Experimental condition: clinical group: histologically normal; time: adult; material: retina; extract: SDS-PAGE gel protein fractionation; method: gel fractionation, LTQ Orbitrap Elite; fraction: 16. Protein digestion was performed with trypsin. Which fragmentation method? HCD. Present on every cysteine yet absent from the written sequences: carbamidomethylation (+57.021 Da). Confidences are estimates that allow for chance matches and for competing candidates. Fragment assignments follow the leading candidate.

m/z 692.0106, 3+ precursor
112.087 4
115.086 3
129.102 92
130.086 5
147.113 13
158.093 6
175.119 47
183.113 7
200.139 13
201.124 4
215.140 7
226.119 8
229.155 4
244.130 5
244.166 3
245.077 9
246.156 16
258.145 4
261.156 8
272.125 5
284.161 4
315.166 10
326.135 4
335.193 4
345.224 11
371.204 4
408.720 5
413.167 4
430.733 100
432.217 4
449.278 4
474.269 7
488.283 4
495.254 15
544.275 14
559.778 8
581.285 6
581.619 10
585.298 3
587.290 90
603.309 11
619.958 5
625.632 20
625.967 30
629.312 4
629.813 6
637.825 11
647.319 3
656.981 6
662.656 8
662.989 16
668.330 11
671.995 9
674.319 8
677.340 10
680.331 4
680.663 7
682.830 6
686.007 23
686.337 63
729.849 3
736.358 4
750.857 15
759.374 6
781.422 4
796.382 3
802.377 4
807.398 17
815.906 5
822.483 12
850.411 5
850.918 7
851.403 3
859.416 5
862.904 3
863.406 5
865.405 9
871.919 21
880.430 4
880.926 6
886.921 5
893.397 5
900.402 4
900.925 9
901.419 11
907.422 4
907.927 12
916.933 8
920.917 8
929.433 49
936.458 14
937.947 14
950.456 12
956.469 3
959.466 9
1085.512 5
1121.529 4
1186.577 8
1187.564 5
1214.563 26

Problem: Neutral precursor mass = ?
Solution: In daltons, 2073.010, from (m/z − 1.00728) × 3.

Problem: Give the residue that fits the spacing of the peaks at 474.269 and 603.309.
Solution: A difference of 129.040 is observed; it matches glutamate (E), residue mass 129.043.

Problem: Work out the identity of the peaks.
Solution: 175.119 (y1); 345.224 (y3); 474.269 (y4); 603.309 (y5); 430.733 (y7 2+); 495.254 (y8 2+); 559.778 (y9 2+); 637.825 (y10 2+); 759.374 (y12 2+); 815.906 (y13 2+); 880.430 (y14 2+); 587.290 (y14 3+); 937.947 (y15 2+); 625.632 (y15 3+); 668.330 (y16 3+); 200.139 (b2); 315.166 (b3); 956.469 (b8); 1085.512 (b9); 1214.563 (b10); 736.358 (b12 2+); 865.405 (b14 2+); 900.925 (b15 2+); 950.456 (b16 2+); 158.093 (y1-NH3); 585.298 (y5-H2O); 371.204 (y6-H2O 2+); 629.312 (y10-NH3 2+); 750.857 (y12-NH3 2+); 807.398 (y13-NH3 2+); 871.919 (y14-NH3 2+); 929.433 (y15-NH3 2+); 183.113 (b2-NH3); 1186.577 (a10); 686.007 (precursor-H2O 3+); 686.337 (precursor-NH3 3+); 244.130 (int KD); 245.077 (int DE); 112.087 (immonium R-NH3); 625.967 (y15 3+ isotope); 629.813 (y10-NH3 2+ isotope); 880.926 (y14 2+ isotope); 901.419 (b15 2+ isotope)

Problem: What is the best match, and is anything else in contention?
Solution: AKDELNEREETREEAVR - 0.99